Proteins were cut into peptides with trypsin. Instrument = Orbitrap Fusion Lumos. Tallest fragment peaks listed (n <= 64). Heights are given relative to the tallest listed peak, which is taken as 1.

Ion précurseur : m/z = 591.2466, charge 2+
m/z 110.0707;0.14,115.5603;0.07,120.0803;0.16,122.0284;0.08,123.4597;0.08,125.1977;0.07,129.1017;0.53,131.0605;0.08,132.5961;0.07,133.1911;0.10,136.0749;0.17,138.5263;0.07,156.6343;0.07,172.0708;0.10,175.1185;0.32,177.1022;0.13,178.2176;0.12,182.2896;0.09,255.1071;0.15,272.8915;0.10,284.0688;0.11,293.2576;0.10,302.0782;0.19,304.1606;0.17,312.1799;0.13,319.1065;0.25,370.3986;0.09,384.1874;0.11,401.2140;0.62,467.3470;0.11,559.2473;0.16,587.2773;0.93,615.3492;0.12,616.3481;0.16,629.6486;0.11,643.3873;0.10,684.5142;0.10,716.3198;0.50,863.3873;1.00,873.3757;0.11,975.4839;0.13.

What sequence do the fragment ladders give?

The precursor at m/z 591.2466, charge 2+, has a neutral mass of 1180.479 Da.

y fragments, read from the C-terminus, starting with one water and one proton (19.018):
y1 175.1185: +156.1007 = R
y2 304.1606: +129.0421 = E
y3 401.2140: +97.0534 = P
y 587.2773: +186.0633 = a gap, perhaps W, or A + D, or E + G
y 716.3198: +129.0425 = E
y 863.3873: +147.0675 = F
From the final y ion to the whole peptide (MH+): 318.10 = an unresolved gap

b fragments, read from the N-terminus, starting with one proton (1.007):
b2 172.0708: +171.0635 = a gap, perhaps G + N
b3 319.1065: +147.0357 = M(+15.99)

Result: [171.0635 Da]M[Oxidation]FE[186.0633 Da]PER, incomplete where a mass is shown.

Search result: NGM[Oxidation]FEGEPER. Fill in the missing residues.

171.0635: NG, 171.064 by calculation
186.0633: GE, 186.064 by calculation
Its calculated mass is 1180.482 Da, and the precursor gives 1180.479.

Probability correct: 0.99
Assignments: 120.08 is immonium F, 172.07 is b2, 175.12 is y1, 255.11 is b3-CH4SO, 302.08 is b3-NH3, 304.16 is y2, 319.11 is b3, 384.19 is y3-NH3, 401.21 is y3, 559.25 is p-CH4SO(2+), 587.28 is y5, 716.32 is y6, 863.39 is y7